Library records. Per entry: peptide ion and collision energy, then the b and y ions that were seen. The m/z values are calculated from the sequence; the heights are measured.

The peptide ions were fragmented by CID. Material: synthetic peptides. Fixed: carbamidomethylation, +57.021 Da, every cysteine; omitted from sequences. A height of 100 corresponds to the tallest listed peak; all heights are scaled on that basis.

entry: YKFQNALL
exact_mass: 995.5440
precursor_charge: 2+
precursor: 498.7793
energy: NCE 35
data:
  245.186: 23  # y2+
  284.150: 1  # b4++
  292.166: 36  # b2+
  316.223: 4  # y3+
  341.171: 1  # b5++
  376.690: 13  # b6++
  430.266: 15  # y4+
  433.232: 56  # b7++
  439.234: 5  # b3+
  558.325: 4  # y5+
  567.293: 29  # b4+
  681.336: 13  # b5+
  705.393: 39  # y6+
  752.373: 39  # b6+
  833.488: 4  # y7+
  865.457: 100  # b7+

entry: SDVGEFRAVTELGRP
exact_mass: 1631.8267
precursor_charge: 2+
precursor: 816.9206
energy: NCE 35
data:
  272.172: 1  # y2+
  302.135: 1  # b3+
  329.193: 1  # y3+
  359.156: 1  # b4+
  386.222: 1  # y7++
  396.188: 1  # b7++
  442.277: 5  # y4+
  481.241: 1  # b9++
  488.199: 1  # b5+
  499.791: 1  # y9++
  571.320: 1  # y5+
  573.325: 13  # y10++
  596.286: 1  # b11++
  635.267: 1  # b6+
  637.846: 1  # y11++
  652.828: 1  # b12++
  666.357: 1  # y12++
  672.367: 2  # y6+
  715.891: 100  # y13++
  759.389: 15  # b14++
  771.436: 1  # y7+
  773.405: 1  # y14++
  791.368: 1  # b7+
  842.473: 3  # y8+
  862.405: 1  # b8+
  961.474: 1  # b9+
  998.574: 1  # y9+
  1062.521: 1  # b10+
  1145.643: 1  # y10+
  1191.564: 6  # b11+
  1274.685: 1  # y11+
  1304.648: 1  # b12+
  1361.670: 1  # b13+

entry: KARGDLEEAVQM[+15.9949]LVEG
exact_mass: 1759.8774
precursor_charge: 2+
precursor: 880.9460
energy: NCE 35
data:
  304.150: 1  # y3+
  356.240: 1  # b3+
  413.262: 1  # b4+
  417.234: 2  # y4+
  450.233: 1  # b8++
  528.289: 6  # b5+
  535.285: 2  # b10++
  564.270: 3  # y5+
  599.315: 3  # b11++
  641.373: 8  # b6+
  672.832: 10  # b12++
  692.328: 13  # y6+
  729.375: 38  # b13++
  770.416: 30  # b7+
  778.909: 100  # b14++
  781.380: 2  # y14++
  791.397: 2  # y7+
  816.898: 7  # y15++
  843.430: 83  # b15++
  862.434: 26  # y8+
  899.458: 16  # b8+
  970.495: 11  # b9+
  991.477: 1  # y9+
  1069.564: 29  # b10+
  1120.519: 1  # y10+
  1197.622: 15  # b11+
  1233.603: 2  # y11+
  1344.658: 9  # b12+
  1405.651: 1  # y13+
  1457.742: 2  # b13+
  1556.810: 1  # b14+
  1561.753: 1  # y14+
  1632.790: 1  # y15+

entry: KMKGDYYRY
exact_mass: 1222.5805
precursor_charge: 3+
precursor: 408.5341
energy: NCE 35
data:
  182.081: 3  # y1+
  223.133: 1  # b4++
  251.126: 3  # y3++
  260.143: 3  # b2+
  280.647: 10  # b5++
  332.658: 8  # y4++
  338.182: 7  # y2+
  362.178: 2  # b6++
  388.238: 2  # b3+
  390.172: 1  # y5++
  418.682: 1  # y6++
  443.710: 1  # b7++
  445.259: 1  # b4+
  482.730: 8  # y7++
  501.246: 25  # y3+
  548.250: 100  # y8++
  560.286: 1  # b5+
  664.309: 31  # y4+
  723.349: 1  # b6+
  779.336: 1  # y5+
  836.357: 7  # y6+
  886.413: 1  # b7+
  964.452: 1  # y7+

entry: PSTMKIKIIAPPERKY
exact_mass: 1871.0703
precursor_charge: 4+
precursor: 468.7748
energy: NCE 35
data:
  156.097: 1  # y3+++
  182.081: 5  # y1+
  185.092: 7  # b2+
  199.111: 4  # y4+++
  231.462: 1  # y5+++
  233.642: 12  # y3++
  273.141: 1  # b5++
  286.140: 3  # b3+
  287.492: 1  # y7+++
  298.164: 2  # y4++
  300.518: 1  # b8+++
  310.176: 1  # y2+
  325.187: 1  # y8+++
  329.683: 2  # b6++
  338.212: 1  # b9+++
  346.690: 8  # y5++
  393.731: 8  # b7++
  394.242: 16  # b11+++
  395.216: 100  # y6++
  405.580: 9  # y10+++
  417.180: 3  # b4+
  426.593: 5  # b12+++
  430.735: 20  # y7++
  443.275: 14  # y11+++
  450.273: 13  # b8++
  485.973: 8  # y12+++
  487.277: 12  # y8++
  506.815: 5  # b9++
  521.641: 1  # b14+++
  529.653: 12  # y13+++
  542.333: 39  # b10++
  543.819: 25  # y9++
  545.275: 11  # b5+
  563.336: 70  # y14+++
  564.339: 25  # b15+++
  590.860: 4  # b11++
  592.346: 30  # y15+++
  595.320: 24  # y4+
  639.386: 1  # b12++
  658.359: 7  # b6+
  664.408: 6  # y11++
  692.373: 49  # y5+
  703.907: 9  # b13++
  728.456: 6  # y12++
  786.454: 2  # b7+
  789.425: 30  # y6+
  793.976: 1  # y13++
  844.500: 1  # y14++
  860.462: 8  # y7+
  899.538: 8  # b8+
  973.547: 2  # y8+
  1012.622: 1  # b9+
  1083.659: 1  # b10+
  1086.631: 1  # y9+

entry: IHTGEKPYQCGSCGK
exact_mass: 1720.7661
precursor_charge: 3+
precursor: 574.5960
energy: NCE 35
data:
  204.134: 1  # y2+
  205.113: 1  # b4++
  226.102: 1  # y4++
  251.150: 25  # b2+
  254.613: 1  # y5++
  352.198: 3  # b3+
  364.165: 1  # y3+
  382.208: 1  # b7++
  398.657: 1  # y7++
  409.219: 1  # b4+
  451.197: 1  # y4+
  463.740: 1  # b8++
  508.218: 2  # y5+
  527.769: 1  # b9++
  528.716: 4  # y9++
  538.262: 5  # b5+
  636.296: 1  # b11++
  657.284: 1  # y11++
  666.357: 1  # b6+
  668.249: 4  # y6+
  679.812: 1  # b12++
  685.795: 28  # y12++
  736.319: 100  # y13++
  763.410: 1  # b7+
  788.338: 3  # b14++
  796.308: 2  # y7+
  804.848: 1  # y14++
  926.473: 1  # b8+
  959.371: 1  # y8+
  1054.532: 1  # b9+
  1056.424: 4  # y9+
  1184.519: 1  # y10+

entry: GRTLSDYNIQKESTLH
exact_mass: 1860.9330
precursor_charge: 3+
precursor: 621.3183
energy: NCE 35
data:
  214.130: 2  # b2+
  229.124: 1  # y4++
  258.150: 3  # b5++
  269.161: 6  # y2+
  315.178: 2  # b3+
  357.693: 6  # y6++
  370.208: 5  # y3+
  397.196: 7  # b7++
  428.262: 10  # b4+
  454.217: 12  # b8++
  457.241: 19  # y4+
  478.264: 22  # y8++
  515.294: 12  # b5+
  535.285: 38  # y9++
  574.788: 5  # b10++
  586.283: 55  # y5+
  630.321: 98  # b6+
  638.836: 3  # b11++
  674.331: 9  # y11++
  703.357: 16  # b12++
  714.378: 57  # y6+
  717.847: 5  # y12++
  746.873: 19  # b13++
  774.389: 5  # y13++
  793.384: 33  # b7+
  797.397: 14  # b14++
  824.912: 20  # y14++
  842.437: 36  # y7+
  853.939: 100  # b15++
  907.427: 74  # b8+
  955.521: 14  # y8+
  1020.511: 54  # b9+
  1069.564: 3  # y9+
  1148.569: 57  # b10+
  1232.627: 1  # y10+
  1276.664: 3  # b11+
  1347.654: 1  # y11+
  1405.707: 1  # b12+
  1492.739: 1  # b13+

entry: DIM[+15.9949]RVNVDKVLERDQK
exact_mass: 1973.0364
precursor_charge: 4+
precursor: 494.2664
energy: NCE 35
data:
  138.089: 1  # y2++
  147.113: 1  # y1+
  229.118: 7  # b2+
  266.631: 1  # b4++
  273.653: 1  # y4++
  275.171: 14  # y2+
  316.165: 1  # b5++
  338.175: 1  # y5++
  339.201: 4  # y8+++
  363.190: 1  # b9+++
  373.187: 3  # b6++
  376.154: 1  # b3+
  377.544: 1  # y9+++
  390.198: 1  # y3+
  394.717: 1  # y6++
  396.213: 1  # b10+++
  410.566: 2  # y10+++
  422.721: 2  # b7++
  433.908: 2  # b11+++
  444.251: 4  # y7++
  448.581: 2  # y11+++
  476.922: 9  # b12+++
  480.234: 3  # b8++
  481.604: 3  # y12+++
  508.298: 4  # y8++
  528.956: 9  # b13+++
  532.255: 2  # b4+
  533.637: 3  # y13+++
  544.282: 1  # b9++
  546.299: 26  # y4+
  565.812: 10  # y9++
  582.649: 100  # y14+++
  593.816: 2  # b10++
  609.984: 4  # b15+++
  615.346: 4  # y10++
  620.344: 4  # y15+++
  631.323: 2  # b5+
  650.358: 5  # b11++
  672.367: 11  # y11++
  675.342: 2  # y5+
  714.879: 1  # b12++
  721.902: 1  # y12++
  745.366: 3  # b6+
  788.426: 2  # y6+
  792.930: 1  # b13++
  844.435: 2  # b7+
  850.443: 1  # b14++
  873.470: 1  # y14++
  887.495: 1  # y7+
  959.461: 2  # b8+
  1015.589: 1  # y8+
  1087.556: 1  # b9+
  1186.625: 1  # b10+

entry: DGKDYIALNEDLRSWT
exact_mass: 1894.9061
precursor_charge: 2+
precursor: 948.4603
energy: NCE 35
data:
  301.151: 3  # b3+
  306.145: 1  # y2+
  393.177: 1  # y3+
  416.178: 14  # b4+
  549.278: 15  # y4+
  560.269: 1  # b10++
  567.283: 1  # y9++
  579.241: 11  # b5+
  617.783: 1  # b11++
  659.344: 1  # y11++
  662.362: 61  # y5+
  674.325: 7  # b12++
  692.325: 35  # b6+
  752.376: 22  # b13++
  763.362: 17  # b7+
  777.389: 19  # y6+
  795.892: 12  # b14++
  798.389: 1  # y13++
  862.436: 12  # y14++
  876.446: 29  # b8+
  888.931: 79  # b15++
  890.947: 74  # y15++
  906.432: 15  # y7+
  990.489: 5  # b9+
  1020.474: 57  # y8+
  1119.532: 12  # b10+
  1133.559: 44  # y9+
  1204.596: 100  # y10+
  1234.559: 41  # b11+
  1317.680: 28  # y11+
  1347.643: 8  # b12+
  1480.743: 20  # y12+
  1503.744: 6  # b13+
  1590.776: 2  # b14+
  1595.770: 14  # y13+

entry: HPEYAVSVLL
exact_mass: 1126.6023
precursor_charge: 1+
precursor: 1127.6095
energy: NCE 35
data:
  344.254: 1  # y3+
  364.162: 1  # b3+
  431.286: 1  # y4+
  527.225: 2  # b4+
  530.355: 1  # y5+
  598.262: 7  # b5+
  601.392: 1  # y6+
  697.330: 25  # b6+
  764.455: 7  # y7+
  784.362: 12  # b7+
  883.431: 66  # b8+
  893.498: 6  # y8+
  990.551: 17  # y9+
  996.515: 100  # b9+

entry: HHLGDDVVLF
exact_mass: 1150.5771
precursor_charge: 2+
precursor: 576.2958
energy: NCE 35
data:
  166.086: 2  # y1+
  275.125: 1  # b2+
  279.170: 16  # y2+
  338.146: 1  # b6++
  378.239: 2  # y3+
  387.680: 4  # b7++
  437.214: 42  # b8++
  445.231: 1  # b4+
  477.307: 1  # y4+
  493.756: 100  # b9++
  560.258: 1  # b5+
  592.334: 1  # y5+
  675.284: 2  # b6+
  707.361: 1  # y6+
  764.383: 1  # y7+
  774.353: 10  # b7+
  873.421: 53  # b8+
  877.467: 1  # y8+
  986.505: 8  # b9+
  1014.525: 1  # y9+

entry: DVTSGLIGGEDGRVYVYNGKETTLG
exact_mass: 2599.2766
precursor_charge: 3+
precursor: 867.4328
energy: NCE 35
data:
  290.171: 1  # y3+
  316.150: 2  # b3+
  353.193: 2  # y7++
  391.219: 2  # y4+
  403.182: 1  # b4+
  410.214: 3  # y8++
  460.204: 3  # b5+
  491.746: 2  # y9++
  520.261: 3  # y5+
  541.280: 3  # y10++
  573.288: 6  # b6+
  629.307: 8  # b13++
  648.356: 5  # y6+
  672.346: 4  # y12++
  678.841: 13  # b14++
  686.372: 12  # b7+
  705.378: 17  # y7+
  743.393: 12  # b8+
  750.396: 12  # y13++
  760.373: 21  # b15++
  778.907: 7  # y14++
  800.415: 8  # b9+
  809.907: 100  # b16++
  819.421: 15  # y8+
  891.439: 9  # b17++
  900.942: 2  # y16++
  929.453: 13  # y17++
  929.457: 13  # b10+
  948.460: 14  # b18++
  957.963: 36  # y18++
  976.971: 3  # b19++
  982.484: 16  # y9+
  1014.505: 22  # y19++
  1041.019: 3  # b20++
  1044.484: 2  # b11+
  1081.552: 8  # y10+
  1099.558: 8  # y21++
  1101.506: 5  # b12+
  1105.540: 8  # b21++
  1143.074: 6  # y22++
  1156.064: 11  # b22++
  1193.598: 7  # y23++
  1206.588: 72  # b23++
  1243.132: 5  # y24++
  1244.616: 6  # y11+
  1257.607: 4  # b13+
  1343.684: 2  # y12+
  1356.675: 3  # b14+
  1499.785: 1  # y13+
  1519.739: 1  # b15+
  1618.807: 1  # b16+
  1781.870: 1  # b17+